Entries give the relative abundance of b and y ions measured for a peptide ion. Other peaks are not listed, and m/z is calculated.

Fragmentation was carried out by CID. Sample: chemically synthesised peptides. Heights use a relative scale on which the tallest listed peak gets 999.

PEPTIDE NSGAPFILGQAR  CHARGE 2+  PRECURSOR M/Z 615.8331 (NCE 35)
202.082	70	b2+
246.156	10	y2+
259.104	150	b3+
330.141	260	b4+
374.215	10	y3+
431.236	140	y4+
451.266	130	y8++
486.785	20	y9++
515.296	30	y10++
544.320	90	y5+
558.812	70	y11++
574.262	20	b6+
657.404	40	y6+
687.346	40	b7+
800.430	60	b8+
804.473	20	y7+
857.452	10	b9+
901.525	999	y8+
972.562	30	y9+
985.510	20	b10+
1029.584	60	y10+

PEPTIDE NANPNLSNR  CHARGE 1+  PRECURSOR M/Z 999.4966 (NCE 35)
289.162	20	y2+
300.130	30	b3+
376.194	60	y3+
397.183	20	b4+
489.278	180	y4+
511.226	60	b5+
603.321	70	y5+
624.310	330	b6+
700.374	999	y6+
711.342	190	b7+
814.417	290	y7+
825.385	80	b8+
885.454	220	y8+

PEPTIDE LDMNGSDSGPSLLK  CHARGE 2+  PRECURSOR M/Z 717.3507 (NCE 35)
229.118	40	b2+
260.197	170	y2+
360.159	70	b3+
373.281	110	y3+
408.727	10	y8++
452.243	30	y9++
460.313	20	y4+
474.202	220	b4+
531.223	130	b5+
537.775	70	y11++
557.366	290	y5+
603.295	949	y12++
614.387	579	y6+
618.255	90	b6+
660.809	130	y13++
701.419	769	y7+
733.282	210	b7+
816.446	549	y8+
820.314	140	b8+
877.336	70	b9+
903.478	500	y9+
960.500	999	y10+
1061.420	60	b11+
1074.543	789	y11+
1174.505	200	b12+
1205.583	330	y12+
1287.589	240	b13+
1320.610	20	y13+

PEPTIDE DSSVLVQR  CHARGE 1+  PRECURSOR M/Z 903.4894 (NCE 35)
389.167	20	b4+
502.251	40	b5+
515.330	20	y4+
601.319	20	b6+
614.398	20	y5+
701.430	30	y6+
788.462	999	y7+

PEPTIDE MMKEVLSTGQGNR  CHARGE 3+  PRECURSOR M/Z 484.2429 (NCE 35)
237.625	91	y4++
263.088	91	b2+
266.135	91	y5++
316.659	545	y6++
346.183	636	y3+
360.175	545	y7++
366.693	545	b6++
410.209	182	b7++
416.717	272	y8++
460.733	454	b8++
466.251	999	y9++
474.242	999	y4+
531.263	999	y5+
553.273	454	b10++
594.820	454	y11++
619.294	182	b5+
632.311	272	y6+
660.340	454	y12++
719.343	454	y7+
732.378	454	b6+
819.410	272	b7+

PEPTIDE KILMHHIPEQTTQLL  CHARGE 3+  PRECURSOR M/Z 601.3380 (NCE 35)
242.186	10	b2+
245.186	60	y2+
373.245	20	y3+
437.260	40	b7++
486.311	20	b4+
550.308	20	b9++
575.340	20	y5+
590.322	60	y10++
614.337	50	b10++
664.861	40	b11++
715.385	70	b12++
779.414	999	b13++
780.914	370	y13++
835.956	859	b14++
837.456	729	y14++

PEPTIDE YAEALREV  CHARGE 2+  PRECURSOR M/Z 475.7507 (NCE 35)
235.108	539	b2+
247.129	20	y2+
358.701	40	y6++
364.150	220	b3+
394.219	20	y7++
403.230	290	y3+
417.211	150	b7++
435.187	190	b4+
516.314	380	y4+
548.271	110	b5+
587.351	519	y5+
704.373	100	b6+
716.394	999	y6+
787.431	110	y7+
833.415	80	b7+

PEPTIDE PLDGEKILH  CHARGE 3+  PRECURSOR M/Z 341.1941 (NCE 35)
156.077	40	y1+
191.626	10	y3++
211.144	290	b2+
255.674	170	y4++
269.161	140	y2+
320.195	50	y5++
320.669	20	b6++
326.171	789	b3+
348.706	679	y6++
377.211	30	b7++
382.245	230	y3+
383.193	150	b4+
406.219	450	y7++
462.761	999	y8++
510.340	100	y4+
512.235	100	b5+
640.330	10	b6+
696.404	40	y6+

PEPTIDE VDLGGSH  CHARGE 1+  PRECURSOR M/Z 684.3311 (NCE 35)
243.109	50	y2+
300.130	40	y3+
357.152	100	y4+
442.230	10	b5+
470.236	999	y5+
529.262	90	b6+
585.263	60	y6+

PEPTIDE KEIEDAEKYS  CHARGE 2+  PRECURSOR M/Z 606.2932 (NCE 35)
258.145	40	b2+
269.113	240	y2+
371.229	90	b3+
397.208	130	y3+
408.193	30	b7++
421.182	50	y7++
472.240	50	b8++
500.271	140	b4+
526.251	50	y4+
542.246	40	y9++
553.772	999	b9++
597.288	779	y5+
615.298	110	b5+
686.336	100	b6+
712.315	90	y6+
815.378	340	b7+
841.357	90	y7+
943.473	769	b8+
954.441	110	y8+
1083.484	320	y9+